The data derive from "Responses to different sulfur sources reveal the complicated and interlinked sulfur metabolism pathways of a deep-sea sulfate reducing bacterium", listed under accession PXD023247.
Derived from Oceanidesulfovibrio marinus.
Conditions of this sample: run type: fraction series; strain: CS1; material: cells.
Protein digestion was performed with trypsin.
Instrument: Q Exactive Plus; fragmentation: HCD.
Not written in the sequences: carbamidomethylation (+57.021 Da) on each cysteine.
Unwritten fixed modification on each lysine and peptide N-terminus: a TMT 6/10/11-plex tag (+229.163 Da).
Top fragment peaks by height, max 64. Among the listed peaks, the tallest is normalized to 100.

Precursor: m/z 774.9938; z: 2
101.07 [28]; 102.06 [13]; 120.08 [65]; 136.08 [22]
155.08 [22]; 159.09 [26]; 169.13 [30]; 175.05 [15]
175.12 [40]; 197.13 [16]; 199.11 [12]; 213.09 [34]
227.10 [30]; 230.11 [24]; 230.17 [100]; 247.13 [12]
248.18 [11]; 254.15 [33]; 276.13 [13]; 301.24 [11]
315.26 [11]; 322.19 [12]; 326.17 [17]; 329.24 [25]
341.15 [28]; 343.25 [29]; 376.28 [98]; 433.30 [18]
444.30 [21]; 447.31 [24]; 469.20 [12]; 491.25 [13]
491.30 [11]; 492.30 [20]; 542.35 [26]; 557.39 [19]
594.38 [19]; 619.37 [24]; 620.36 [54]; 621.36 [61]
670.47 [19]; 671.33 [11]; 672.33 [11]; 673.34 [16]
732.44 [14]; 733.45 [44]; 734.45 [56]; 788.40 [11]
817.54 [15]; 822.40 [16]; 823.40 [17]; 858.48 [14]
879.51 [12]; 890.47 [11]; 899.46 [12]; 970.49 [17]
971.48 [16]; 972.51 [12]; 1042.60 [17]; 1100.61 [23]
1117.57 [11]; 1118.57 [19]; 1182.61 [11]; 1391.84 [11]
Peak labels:
- y1 +K, 376.28
- y2 +D, 491.30
- y4 +LQ, 732.44
- y5 +F, 879.51
- b1 +L, 343.25
- b2 +T, 444.30
- b3 +I, 557.39
- b4 +L, 670.47
- b5 +F, 817.54
- a1, 315.26
- Imm-Q, 101.07
- Imm-F, 120.08
- cleaved tag, 230.17
Best hit: LTILFLQDK, probability 0.99
Modified residues: only the fixed ones; Chemical formula: C68[13C]8H127N13[15N]2O18; Precursor error: +2.4 ppm; Explained intensity: 29%; Backbone bonds with an ion: 7 of 8; Neutral mass: 1547.973 Da; Residues whose order the peaks leave open: L6-Q7